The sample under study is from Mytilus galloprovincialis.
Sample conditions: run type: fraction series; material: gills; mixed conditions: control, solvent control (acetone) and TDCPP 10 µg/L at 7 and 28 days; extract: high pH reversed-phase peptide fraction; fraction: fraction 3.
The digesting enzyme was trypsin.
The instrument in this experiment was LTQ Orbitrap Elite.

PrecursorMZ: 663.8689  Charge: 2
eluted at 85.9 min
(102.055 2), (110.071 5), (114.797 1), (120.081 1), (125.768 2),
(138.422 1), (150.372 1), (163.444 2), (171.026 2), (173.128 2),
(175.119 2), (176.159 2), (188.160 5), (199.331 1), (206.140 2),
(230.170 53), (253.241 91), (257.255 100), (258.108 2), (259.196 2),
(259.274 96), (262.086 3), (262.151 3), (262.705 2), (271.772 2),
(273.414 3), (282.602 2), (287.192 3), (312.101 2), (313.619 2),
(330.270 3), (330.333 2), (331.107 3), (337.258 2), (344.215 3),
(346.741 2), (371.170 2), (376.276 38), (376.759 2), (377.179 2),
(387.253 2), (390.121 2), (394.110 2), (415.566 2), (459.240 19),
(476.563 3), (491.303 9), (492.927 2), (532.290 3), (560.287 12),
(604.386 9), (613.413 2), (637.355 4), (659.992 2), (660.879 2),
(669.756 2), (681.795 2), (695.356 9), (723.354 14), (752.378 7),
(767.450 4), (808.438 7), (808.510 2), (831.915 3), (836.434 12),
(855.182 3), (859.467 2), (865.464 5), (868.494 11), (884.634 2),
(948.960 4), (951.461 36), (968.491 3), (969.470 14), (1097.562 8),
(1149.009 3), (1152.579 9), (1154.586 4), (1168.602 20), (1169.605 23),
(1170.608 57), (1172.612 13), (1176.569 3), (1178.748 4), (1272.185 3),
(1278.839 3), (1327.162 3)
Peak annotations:
- cleaved tag, 230.170
- a1+, 259.196
- b1+, 287.192
- b2+, 344.215
- y1+, 376.276
- b3+, 459.240
- y2+, 491.303
- a4+, 532.290
- b4+, 560.287
- y3+, 604.386
- a5+, 695.356
- b5+, 723.354
- y4+, 767.450
- a6+, 808.438
- b6+, 836.434
- y5+, 868.494
- b7+, 951.461
Best candidate: [+229.1629]-GGDTYLDK[+229.1629] (near certain)
Precursor mass error: -0.0 ppm | Bond coverage: 7 of 7 | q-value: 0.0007 | Organism: Mytilus galloprovincialis | Observed mass: 1325.723 Da